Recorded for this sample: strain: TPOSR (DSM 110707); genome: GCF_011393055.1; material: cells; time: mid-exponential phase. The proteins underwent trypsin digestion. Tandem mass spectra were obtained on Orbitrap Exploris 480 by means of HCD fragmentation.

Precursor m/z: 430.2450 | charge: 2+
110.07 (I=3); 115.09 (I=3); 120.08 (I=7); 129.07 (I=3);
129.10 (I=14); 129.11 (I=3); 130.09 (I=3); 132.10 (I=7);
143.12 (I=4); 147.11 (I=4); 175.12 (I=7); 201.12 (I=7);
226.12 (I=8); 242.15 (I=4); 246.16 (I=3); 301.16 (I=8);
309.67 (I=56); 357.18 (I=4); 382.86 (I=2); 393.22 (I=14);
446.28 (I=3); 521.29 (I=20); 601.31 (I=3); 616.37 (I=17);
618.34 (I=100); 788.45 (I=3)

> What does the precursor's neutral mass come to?
A neutral mass of 858.475 Da follows from (m/z − 1.00728) × 2.

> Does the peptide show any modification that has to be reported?
No, none.

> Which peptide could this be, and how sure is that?
1. AGLPQFAR	firm

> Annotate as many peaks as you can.
175.12 y1, 246.16 y2, 393.22 y3, 521.29 y4, 618.34 y5, 309.67 y5++, 788.45 y7, 129.07 b2, 242.15 b3, 601.31 y5-NH3, 301.16 y5-NH3++, 226.12 PQ internal, 120.08 Imm-F, 129.11 Imm-R

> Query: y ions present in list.
y1, y2, y3, y4, y5 and y7.